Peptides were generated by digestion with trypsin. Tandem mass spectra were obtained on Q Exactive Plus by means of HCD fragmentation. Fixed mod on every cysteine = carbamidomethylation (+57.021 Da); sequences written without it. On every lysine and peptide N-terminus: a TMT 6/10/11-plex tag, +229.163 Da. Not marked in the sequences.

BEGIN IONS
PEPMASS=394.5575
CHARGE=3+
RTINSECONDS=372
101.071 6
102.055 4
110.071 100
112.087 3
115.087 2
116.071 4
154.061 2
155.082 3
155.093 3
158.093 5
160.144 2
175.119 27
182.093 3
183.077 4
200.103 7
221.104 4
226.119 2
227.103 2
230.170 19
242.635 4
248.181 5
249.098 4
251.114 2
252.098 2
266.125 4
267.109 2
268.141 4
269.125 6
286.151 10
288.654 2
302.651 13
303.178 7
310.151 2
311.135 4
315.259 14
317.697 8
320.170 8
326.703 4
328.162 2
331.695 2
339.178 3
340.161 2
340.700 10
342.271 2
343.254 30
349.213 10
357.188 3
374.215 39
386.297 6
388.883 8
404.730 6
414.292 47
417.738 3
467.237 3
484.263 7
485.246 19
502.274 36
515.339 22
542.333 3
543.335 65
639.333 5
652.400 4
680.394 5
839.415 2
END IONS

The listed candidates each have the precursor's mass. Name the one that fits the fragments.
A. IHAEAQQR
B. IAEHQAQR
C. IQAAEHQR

B: IAEHQAQR.

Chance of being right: 99%
Fragment assignments:
mz,ion
101.071,immonium Q
102.055,immonium E
110.071,immonium H
112.087,immonium R-NH3
158.093,y1-NH3+
175.119,y1+
200.103,internal-QA
230.170,cleaved tag
249.098,internal-EH-H2O
266.125,internal-HQ
267.109,internal-EH
286.151,y2-NH3+
303.178,y2+
315.259,a1+
320.170,y5++
328.162,internal-QAQ
331.695,b4-H2O++
340.700,b4++
343.254,b1+
357.188,y3-NH3+
374.215,y3+
386.297,a2+
388.883,prec-NH3+++
404.730,b5++
414.292,b2+
484.263,y4-H2O+
485.246,y4-NH3+
502.274,y4+
515.339,a3+
543.335,b3+
639.333,y5+
652.400,a4+
680.394,b4+
839.415,y7+